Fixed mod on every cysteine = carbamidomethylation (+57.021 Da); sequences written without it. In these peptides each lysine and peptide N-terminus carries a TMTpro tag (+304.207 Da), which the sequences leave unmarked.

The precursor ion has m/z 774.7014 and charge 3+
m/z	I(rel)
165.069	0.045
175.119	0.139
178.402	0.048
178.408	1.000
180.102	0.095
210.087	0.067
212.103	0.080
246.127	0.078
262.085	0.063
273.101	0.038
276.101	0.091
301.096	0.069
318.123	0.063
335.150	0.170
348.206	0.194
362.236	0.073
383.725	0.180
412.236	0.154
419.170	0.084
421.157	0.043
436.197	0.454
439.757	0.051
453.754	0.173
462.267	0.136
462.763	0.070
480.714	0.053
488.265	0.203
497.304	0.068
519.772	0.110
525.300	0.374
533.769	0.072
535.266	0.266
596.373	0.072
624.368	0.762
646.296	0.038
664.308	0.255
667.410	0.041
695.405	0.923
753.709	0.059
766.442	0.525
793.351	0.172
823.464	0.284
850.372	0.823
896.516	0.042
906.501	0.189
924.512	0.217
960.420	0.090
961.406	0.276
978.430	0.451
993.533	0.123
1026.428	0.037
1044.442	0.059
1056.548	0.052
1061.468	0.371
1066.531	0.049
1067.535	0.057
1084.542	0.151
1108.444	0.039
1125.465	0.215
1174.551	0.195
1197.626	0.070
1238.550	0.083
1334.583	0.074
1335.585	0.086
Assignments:
  175.119 y1
  335.150 y2
  436.197 y3
  535.266 y4
  664.308 y5
  793.351 y6
  850.372 y7
  978.430 y8
  1125.465 y9
  1238.550 y10
  362.236 b1
  525.300 b2
  624.368 b3
  695.405 b4
  766.442 b5
  823.464 b6
  924.512 b7
  1084.542 b8
  1197.626 b9
  318.123 y2-17
  419.170 y3-17
  210.087 y3-17(2+)
  646.296 y5-18
  960.420 y8-18
  961.406 y8-17
  480.714 y8-18(2+)
  1061.468 y9-64
  1108.444 y9-17
  1174.551 y10-64
  1334.583 y11-64
  906.501 b7-18
  1066.531 b8-18
  497.304 a2
  596.373 a3
  667.410 a4
  896.516 a7
  1056.548 a8
  262.085 internal-TC
  276.101 internal-M(+15.99)Q
  421.157 internal-CLM(+15.99)
  1067.535 b8-18 M+1
  1335.585 y11-64 M+1
ID: GYVAAGTCLM(+15.99)QGEEVTCR
Chance of being right: 99%
Modified residues: oxidation on M10; Error: +2.1 ppm; Bonds covered: 17 of 17; Source protein: Cleavage and polyadenylation specificity factor subunit 1 (CPSF1, Q10570); Measured neutral mass: 2321.082 Da

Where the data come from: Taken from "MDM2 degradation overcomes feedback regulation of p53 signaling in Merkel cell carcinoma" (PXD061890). Species: Homo sapiens. For digestion, trypsin was used. Acquisition details: instrument Orbitrap Fusion Lumos, fragmentation HCD.